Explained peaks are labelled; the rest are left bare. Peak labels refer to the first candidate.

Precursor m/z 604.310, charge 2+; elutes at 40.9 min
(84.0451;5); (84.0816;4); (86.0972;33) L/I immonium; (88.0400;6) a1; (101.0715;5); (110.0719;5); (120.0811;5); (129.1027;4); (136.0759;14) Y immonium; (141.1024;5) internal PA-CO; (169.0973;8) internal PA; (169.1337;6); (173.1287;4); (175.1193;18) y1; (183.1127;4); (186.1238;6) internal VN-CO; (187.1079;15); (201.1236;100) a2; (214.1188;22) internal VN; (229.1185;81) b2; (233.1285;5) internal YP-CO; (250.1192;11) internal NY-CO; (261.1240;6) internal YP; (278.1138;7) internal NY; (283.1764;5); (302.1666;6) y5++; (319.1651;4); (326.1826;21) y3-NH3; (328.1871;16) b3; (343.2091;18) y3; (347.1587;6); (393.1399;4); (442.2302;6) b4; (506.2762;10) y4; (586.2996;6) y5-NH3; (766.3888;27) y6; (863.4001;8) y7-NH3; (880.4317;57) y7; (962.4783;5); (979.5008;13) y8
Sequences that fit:
  DLVNYPYPAR (0.99)
Modifications: none | Bonds covered: 7 of 9 | Order not fixed by the main ion series: D1-L2, P8-A9

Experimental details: Protein cleavage by trypsin. Fragmentation by HCD.